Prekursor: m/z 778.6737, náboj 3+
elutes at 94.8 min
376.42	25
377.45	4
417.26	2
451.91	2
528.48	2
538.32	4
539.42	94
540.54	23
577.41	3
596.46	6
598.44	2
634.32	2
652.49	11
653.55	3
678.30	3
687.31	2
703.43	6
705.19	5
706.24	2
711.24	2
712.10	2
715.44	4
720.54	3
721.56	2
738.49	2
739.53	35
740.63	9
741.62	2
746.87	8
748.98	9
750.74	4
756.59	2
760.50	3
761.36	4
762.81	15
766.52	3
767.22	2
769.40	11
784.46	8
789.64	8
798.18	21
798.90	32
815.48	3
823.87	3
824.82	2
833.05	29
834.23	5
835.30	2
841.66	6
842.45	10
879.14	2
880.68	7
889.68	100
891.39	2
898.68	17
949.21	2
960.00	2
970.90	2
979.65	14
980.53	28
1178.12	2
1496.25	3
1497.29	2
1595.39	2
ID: EGETC(cam)GAEDNDTC(cam)GVSLYK(tmt)
Posterior probability: 99%
Close rivals: none
Molecular formula: C91[13C]4H149N24[15N]O39S2
Mass error: +0.1 ppm
Share of listed intensity explained: 67%
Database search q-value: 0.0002
Protein match: Fibulin-2 (Fbln2, P37889)
Order not fixed by the main ion series: E1-T4, E8-T12
Peak identities:
376.42	25 "y1"
377.45	4 "y1 isotope"
417.26	2 "b4"
451.91	2 "unassigned"
528.48	2 "y7 2+"
538.32	4 "unassigned"
539.42	94 "y2"
540.54	23 "y2 isotope"
577.41	3 "b5"
596.46	6 "unassigned"
598.44	2 "unassigned"
634.32	2 "b6"
652.49	11 "y3"
653.55	3 "y3 isotope"
678.30	3 "unassigned"
687.31	2 "unassigned"
703.43	6 "unassigned"
705.19	5 "b7"
706.24	2 "b7 isotope"
711.24	2 "unassigned"
712.10	2 "unassigned"
715.44	4 "unassigned"
720.54	3 "b13 2+"
721.56	2 "unassigned"
738.49	2 "unassigned"
739.53	35 "y4"
740.63	9 "y4 isotope"
741.62	2 "unassigned"
746.87	8 "unassigned"
748.98	9 "b14 2+"
750.74	4 "unassigned"
756.59	2 "unassigned"
760.50	3 "unassigned"
761.36	4 "unassigned"
762.81	15 "unassigned"
766.52	3 "unassigned"
767.22	2 "unassigned"
769.40	11 "unassigned"
784.46	8 "unassigned"
789.64	8 "b15-H2O 2+"
798.18	21 "b15 2+"
798.90	32 "unassigned"
815.48	3 "y12 2+"
823.87	3 "unassigned"
824.82	2 "unassigned"
833.05	29 "b16-H2O 2+"
834.23	5 "unassigned"
835.30	2 "unassigned"
841.66	6 "unassigned"
842.45	10 "unassigned"
879.14	2 "unassigned"
880.68	7 "unassigned"
889.68	100 "b17-H2O 2+"
891.39	2 "unassigned"
898.68	17 "b17 2+"
949.21	2 "unassigned"
960.00	2 "unassigned"
970.90	2 "b18-H2O 2+"
979.65	14 "b18 2+"
980.53	28 "unassigned"
1178.12	2 "unassigned"
1496.25	3 "unassigned"
1497.29	2 "unassigned"
1595.39	2 "unassigned"

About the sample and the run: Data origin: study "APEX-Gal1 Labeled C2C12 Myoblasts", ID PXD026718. The sample material stems from Mus musculus. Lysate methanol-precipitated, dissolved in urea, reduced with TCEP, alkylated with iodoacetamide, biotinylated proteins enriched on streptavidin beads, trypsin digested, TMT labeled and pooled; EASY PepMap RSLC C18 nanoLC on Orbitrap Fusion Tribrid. Sample details: strain: C2C12; material: myoblast cells; treatment: APEX-galectin-1 proximity labeling; extract: streptavidin enrichment of biotinylated proteins. The protease used was trypsin. Mass spectrometer: Orbitrap Fusion. Fragmentation method: CID. Fragment masses are of low resolution, good to about 0.5 m/z.